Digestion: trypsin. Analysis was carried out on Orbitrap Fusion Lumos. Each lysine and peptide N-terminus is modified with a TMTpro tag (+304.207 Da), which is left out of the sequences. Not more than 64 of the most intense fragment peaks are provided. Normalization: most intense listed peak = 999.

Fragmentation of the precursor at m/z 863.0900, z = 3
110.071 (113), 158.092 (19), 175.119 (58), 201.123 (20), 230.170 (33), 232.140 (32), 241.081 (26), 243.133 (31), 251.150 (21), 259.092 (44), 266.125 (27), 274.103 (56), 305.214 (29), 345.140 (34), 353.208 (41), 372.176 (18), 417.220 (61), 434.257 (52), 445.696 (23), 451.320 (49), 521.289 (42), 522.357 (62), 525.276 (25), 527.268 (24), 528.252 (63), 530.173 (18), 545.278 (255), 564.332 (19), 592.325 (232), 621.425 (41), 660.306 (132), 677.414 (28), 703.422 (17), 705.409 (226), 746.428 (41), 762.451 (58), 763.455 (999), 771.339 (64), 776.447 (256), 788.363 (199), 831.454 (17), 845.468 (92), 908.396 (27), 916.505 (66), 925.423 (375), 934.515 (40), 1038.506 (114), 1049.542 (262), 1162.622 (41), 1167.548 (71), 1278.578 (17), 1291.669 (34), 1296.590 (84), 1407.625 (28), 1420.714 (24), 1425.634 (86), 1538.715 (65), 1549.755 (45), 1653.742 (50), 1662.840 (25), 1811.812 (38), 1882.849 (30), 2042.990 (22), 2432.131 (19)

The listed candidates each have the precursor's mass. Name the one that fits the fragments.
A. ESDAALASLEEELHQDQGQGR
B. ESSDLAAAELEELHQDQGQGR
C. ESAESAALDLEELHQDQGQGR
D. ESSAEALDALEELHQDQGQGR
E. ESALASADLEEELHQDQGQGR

E - ESALASADLEEELHQDQGQGR.

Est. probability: 99%
Peak annotations: 110.071 imm(H) | 158.092 y1-NH3 | 175.119 y1 | 232.140 y2 | 241.081 int(EE-H2O) | 243.133 int(LE) | 251.150 int(LH) | 259.092 int(EE) | 266.125 int(HQ) | 274.103 int(SAD) | 305.214 intact tag | 345.140 int(ASAD) | 372.176 int(LEE) | 417.220 y4 | 434.257 b1 | 521.289 b2 | 528.252 y5-NH3 | 545.278 y5 | 564.332 a3 | 592.325 b3 | 660.306 y6 | 677.414 a4 | 705.409 b4 | 771.339 y7-NH3 | 776.447 b5 | 788.363 y7 | 845.468 b6-H2O | 908.396 y8-NH3 | 916.505 b7-H2O | 925.423 y8 | 934.515 b7 | 1038.506 y9 | 1049.542 b8 | 1162.622 b9 | 1167.548 y10 | 1278.578 y11-H2O | 1291.669 b10 | 1296.590 y11 | 1407.625 y12-H2O | 1420.714 b11 | 1425.634 y12 | 1538.715 y13 | 1549.755 b12 | 1653.742 y14 | 1662.840 b13 | 1811.812 y16 | 1882.849 y17 | 2042.990 b16